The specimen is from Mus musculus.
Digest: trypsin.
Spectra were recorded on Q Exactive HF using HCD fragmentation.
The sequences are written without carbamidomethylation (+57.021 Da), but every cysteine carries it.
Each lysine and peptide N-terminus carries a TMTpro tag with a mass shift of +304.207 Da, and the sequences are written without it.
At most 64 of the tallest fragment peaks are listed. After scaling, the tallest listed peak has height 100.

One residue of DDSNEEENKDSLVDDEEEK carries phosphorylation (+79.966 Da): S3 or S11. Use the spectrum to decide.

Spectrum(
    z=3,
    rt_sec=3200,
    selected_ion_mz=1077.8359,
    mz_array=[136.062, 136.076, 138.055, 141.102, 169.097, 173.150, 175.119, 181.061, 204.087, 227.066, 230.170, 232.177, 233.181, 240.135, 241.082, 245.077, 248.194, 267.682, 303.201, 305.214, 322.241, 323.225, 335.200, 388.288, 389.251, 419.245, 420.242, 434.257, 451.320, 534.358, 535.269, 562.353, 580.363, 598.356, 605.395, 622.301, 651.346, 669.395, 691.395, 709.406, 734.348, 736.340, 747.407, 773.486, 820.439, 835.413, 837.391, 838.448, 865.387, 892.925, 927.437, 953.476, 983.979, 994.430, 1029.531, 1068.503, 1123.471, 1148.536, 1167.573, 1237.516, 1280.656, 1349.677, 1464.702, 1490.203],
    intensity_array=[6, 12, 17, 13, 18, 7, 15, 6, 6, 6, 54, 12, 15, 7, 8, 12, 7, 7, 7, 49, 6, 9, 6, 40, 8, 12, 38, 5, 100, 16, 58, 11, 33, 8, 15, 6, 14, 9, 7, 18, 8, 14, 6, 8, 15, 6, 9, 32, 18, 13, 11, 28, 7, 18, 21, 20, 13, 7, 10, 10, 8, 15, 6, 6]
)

Ion(s) b4 at 736.340, b5 at 865.387 and b6 at 994.430: match for S11, no match for S3. Site assignment: S11 (DDSNEEENKDS(ph)LVDDEEEK).

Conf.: 0.99
Ion assignments:
* 227.066 = int. DE-H2O
* 245.077 = int. DE
* 305.214 = intact tag
* 420.242 = b1
* 451.320 = y1
* 535.269 = b2
* 562.353 = y2-H2O
* 580.363 = y2
* 622.301 = b3
* 691.395 = y3-H2O
* 709.406 = y3
* 736.340 = b4
* 820.439 = y4-H2O
* 835.413 = b9++
* 837.391 = a5
* 838.448 = y4
* 865.387 = b5
* 892.925 = b10++
* 927.437 = b11-H3PO4++
* 953.476 = y5
* 983.979 = b12-H3PO4++
* 994.430 = b6
* 1068.503 = y6
* 1123.471 = b7
* 1148.536 = b15-H3PO4++
* 1167.573 = y7
* 1237.516 = b8
* 1280.656 = y8
* 1349.677 = y9-H3PO4
* 1464.702 = y10-H3PO4